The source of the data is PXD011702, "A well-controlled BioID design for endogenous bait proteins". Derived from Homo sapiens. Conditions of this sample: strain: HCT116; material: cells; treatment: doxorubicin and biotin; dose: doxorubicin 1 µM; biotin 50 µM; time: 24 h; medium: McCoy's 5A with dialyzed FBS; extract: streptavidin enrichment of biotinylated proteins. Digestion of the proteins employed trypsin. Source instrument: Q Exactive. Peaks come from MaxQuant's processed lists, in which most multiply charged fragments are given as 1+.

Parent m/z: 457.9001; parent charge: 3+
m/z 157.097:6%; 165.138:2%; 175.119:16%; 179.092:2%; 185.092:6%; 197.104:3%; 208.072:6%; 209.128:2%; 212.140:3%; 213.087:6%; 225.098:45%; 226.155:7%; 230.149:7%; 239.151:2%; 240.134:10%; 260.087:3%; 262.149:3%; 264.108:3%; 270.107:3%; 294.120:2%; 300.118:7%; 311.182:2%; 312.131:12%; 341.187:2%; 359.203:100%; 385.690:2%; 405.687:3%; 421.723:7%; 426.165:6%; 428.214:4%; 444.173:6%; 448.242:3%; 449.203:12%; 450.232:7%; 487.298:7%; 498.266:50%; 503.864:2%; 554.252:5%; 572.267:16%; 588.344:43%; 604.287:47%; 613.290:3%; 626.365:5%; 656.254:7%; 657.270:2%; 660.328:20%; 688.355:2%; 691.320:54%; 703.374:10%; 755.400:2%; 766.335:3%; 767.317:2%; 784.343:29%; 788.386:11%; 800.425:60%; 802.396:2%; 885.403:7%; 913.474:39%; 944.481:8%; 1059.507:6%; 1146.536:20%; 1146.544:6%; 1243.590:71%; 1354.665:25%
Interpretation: KPSDGSPDTKPSR 0.99
Modified residues: none
Elemental formula: C56H94N18O22
Monoisotopic mass: 1370.6790 Da
Error: -0.4 ppm
Bond coverage: 11 of 12
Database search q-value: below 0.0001
Species: Homo sapiens
Interpreted peaks: b3^2 157.097, y1 175.119, int PS 185.092, b2-NH3 209.128, int TK-H2O 212.140, int PD 213.087, b2 226.155, int TK 230.149, int SDG 260.087, y2 262.149, int PSD 300.118, y3 359.203, b4 428.214, int PSDGS 444.173, y4 487.298, b6-H2O 554.252, b6 572.267, y5 588.344, y12-H2O^2 613.290, y6 703.374, b8-H2O 766.335, b8-NH3 767.317, b8 784.343, y7 800.425, y9 944.481, y10 1059.507, y11 1146.536, y12 1243.590